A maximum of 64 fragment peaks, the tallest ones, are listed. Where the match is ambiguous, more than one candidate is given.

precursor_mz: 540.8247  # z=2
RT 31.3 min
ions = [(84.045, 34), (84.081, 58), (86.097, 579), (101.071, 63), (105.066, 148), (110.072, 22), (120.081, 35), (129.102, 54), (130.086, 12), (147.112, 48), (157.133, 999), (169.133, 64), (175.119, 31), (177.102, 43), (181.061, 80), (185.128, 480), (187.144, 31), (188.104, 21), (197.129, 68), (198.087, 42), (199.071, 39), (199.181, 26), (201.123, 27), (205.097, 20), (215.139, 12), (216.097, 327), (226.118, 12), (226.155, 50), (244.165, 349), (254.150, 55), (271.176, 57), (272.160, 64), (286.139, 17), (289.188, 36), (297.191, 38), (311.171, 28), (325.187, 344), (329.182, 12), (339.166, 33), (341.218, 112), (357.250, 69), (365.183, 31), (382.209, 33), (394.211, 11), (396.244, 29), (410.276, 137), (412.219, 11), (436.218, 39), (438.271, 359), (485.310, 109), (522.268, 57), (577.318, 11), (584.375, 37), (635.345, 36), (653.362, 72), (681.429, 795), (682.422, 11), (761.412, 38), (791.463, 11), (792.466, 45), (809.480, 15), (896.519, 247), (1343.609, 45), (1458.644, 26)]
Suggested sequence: AISQPVGAIPK
Certainty: very high, 99%
Competing matches: none
Modified residues: none
Calculated mass: 1079.6339 Da
Matched intensity: 86%
Cleavages seen: 9 of 10
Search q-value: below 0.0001
Organism: Sordaria macrospora
What each peak is:
ion	m/z
a2	157.133
y7	681.429
Imm-L/I	86.097
b2	185.128
int PVGAI	438.271
y2	244.165
int QPV	325.187
int SQ	216.097
y9	896.519
y4-18	410.276
y7^2+	341.218
y5	485.310
b7	653.362
y3	357.250
int PV	197.129
int PV-28	169.133
b3	272.160
Imm-Q	101.071
Imm-K-17	84.081
b3-18	254.150
y1-18	129.102
y2-18	226.155
y1	147.112
y8-17	792.466
int SQ-18	198.087
y6	584.375
b7-18	635.345
Imm-Q-17	84.045
b4-18	382.209
int ISQ-18	311.171
int IS	201.123
int SQ-28	188.104
y8	809.480
int QP	226.118
y1-17	130.086
int ISQ	329.182
int SQPV	412.219

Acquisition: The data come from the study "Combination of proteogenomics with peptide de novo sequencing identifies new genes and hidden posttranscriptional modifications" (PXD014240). Organism(s): Sordaria macrospora. The sample: strain: R19027 (wild type); genotype: wild type; genome: PRJNA391581; material: mycelium; time: 7 days; medium: BMM liquid medium; method: trypsin digestion, pH 8. enzyme=trypsin.